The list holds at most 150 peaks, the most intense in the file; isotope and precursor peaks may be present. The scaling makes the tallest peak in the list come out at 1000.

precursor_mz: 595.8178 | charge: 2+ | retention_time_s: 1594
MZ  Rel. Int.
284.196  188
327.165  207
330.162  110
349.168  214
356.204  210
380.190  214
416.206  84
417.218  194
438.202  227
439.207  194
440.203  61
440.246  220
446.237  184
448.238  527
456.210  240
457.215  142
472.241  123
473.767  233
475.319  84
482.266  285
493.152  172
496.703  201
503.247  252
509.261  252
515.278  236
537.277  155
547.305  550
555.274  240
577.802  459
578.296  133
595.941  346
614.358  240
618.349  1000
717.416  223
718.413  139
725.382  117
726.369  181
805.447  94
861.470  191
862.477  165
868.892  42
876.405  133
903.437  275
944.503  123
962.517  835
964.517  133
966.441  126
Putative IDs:
1. EVTGSVAVVDSK - 99%
Mods: none | Elemental formula: C50H87N13O20 | Calculated mass: 1189.6190 Da | Intensity explained: 44% | Bonds covered: 7 of 11 | Organism: Flavobacterium johnsoniae | Precursor neutral mass: 1189.621 Da
Assignments:
m/z 349.168: y3+
m/z 448.238: y4+
m/z 547.305: y5+
m/z 618.349: y6+
m/z 717.416: y7+
m/z 861.470: y9+
m/z 962.517: y10+
m/z 330.162: b3+
m/z 944.503: y10-H2O+
m/z 456.210: b5-H2O+
m/z 555.274: b6-H2O+
m/z 725.382: b8-H2O+
m/z 457.215: b5-H2O+ iso1
m/z 718.413: y7+ iso1
m/z 862.477: y9+ iso1

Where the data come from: The sample was obtained from Flavobacterium johnsoniae. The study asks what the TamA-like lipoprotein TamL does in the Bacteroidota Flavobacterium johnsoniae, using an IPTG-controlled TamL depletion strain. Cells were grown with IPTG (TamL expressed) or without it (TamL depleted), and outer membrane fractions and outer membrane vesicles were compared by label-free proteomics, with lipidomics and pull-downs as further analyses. Conditions of this sample: medium: CYE medium. The digesting enzyme was trypsin. Instrument | timsTOF Pro.